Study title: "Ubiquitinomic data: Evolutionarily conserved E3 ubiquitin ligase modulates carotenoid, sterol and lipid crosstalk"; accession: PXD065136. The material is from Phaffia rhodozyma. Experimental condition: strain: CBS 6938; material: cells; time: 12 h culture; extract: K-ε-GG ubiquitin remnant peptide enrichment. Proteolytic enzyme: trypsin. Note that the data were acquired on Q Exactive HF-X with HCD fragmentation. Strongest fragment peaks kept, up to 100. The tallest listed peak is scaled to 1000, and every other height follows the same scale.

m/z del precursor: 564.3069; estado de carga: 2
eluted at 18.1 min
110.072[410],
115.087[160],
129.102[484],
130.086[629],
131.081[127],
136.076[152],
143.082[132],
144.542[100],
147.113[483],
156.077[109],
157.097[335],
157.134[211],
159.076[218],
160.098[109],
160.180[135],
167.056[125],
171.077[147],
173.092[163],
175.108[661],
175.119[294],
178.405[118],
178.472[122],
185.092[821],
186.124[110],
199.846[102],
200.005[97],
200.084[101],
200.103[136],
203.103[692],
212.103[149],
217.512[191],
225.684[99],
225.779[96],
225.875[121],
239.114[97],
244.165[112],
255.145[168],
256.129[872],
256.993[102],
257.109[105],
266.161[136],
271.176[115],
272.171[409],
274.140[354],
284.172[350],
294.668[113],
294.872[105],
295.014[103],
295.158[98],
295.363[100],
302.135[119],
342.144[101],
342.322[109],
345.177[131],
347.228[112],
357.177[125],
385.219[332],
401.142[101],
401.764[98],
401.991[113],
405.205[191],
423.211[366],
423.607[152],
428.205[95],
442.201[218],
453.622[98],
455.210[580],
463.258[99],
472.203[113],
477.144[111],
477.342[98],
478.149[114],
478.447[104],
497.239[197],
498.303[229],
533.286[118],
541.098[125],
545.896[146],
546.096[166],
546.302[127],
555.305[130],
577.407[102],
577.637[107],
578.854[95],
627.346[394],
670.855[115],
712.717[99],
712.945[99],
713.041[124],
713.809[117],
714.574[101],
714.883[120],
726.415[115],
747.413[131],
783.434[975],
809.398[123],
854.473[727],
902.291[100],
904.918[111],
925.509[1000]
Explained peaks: 147.11 [y1]; 284.17 [y2]; 385.22 [y3]; 498.30 [y4]; 627.35 [y5]; 726.42 [y6]; 783.43 [y7]; 854.47 [y8]; 925.51 [y9]; 463.26 [y9++]; 203.10 [b2]; 274.14 [b3]; 345.18 [b4]; 129.10 [y1-H2O]; 130.09 [y1-NH3]; 266.16 [y2-H2O]; 185.09 [b2-H2O]; 256.13 [b3-H2O]; 175.11 [a2]; 555.31 [prec-H2O++]; 115.09 [internal-AA-CO]; 143.08 [internal-AA]; 157.10 [internal-GV]; 173.09 [internal-TA]; 200.10 [internal-AAG]; 239.11 [internal-TH]; 357.18 [internal-AGVE]; 110.07 [immonium H]
ID: TTAAGVEITHK
Certainty: very strong
Other candidates: -
Theoretical neutral mass: 1126.5982 Da
Explained intensity: 53%
Backbone bonds with an ion: 9 of 10
From protein: Replication factor C subunit 1 (A0A0F7SQI4)
Location: 538-548
Species: Phaffia rhodozyma
Residues whose order the peaks leave open: none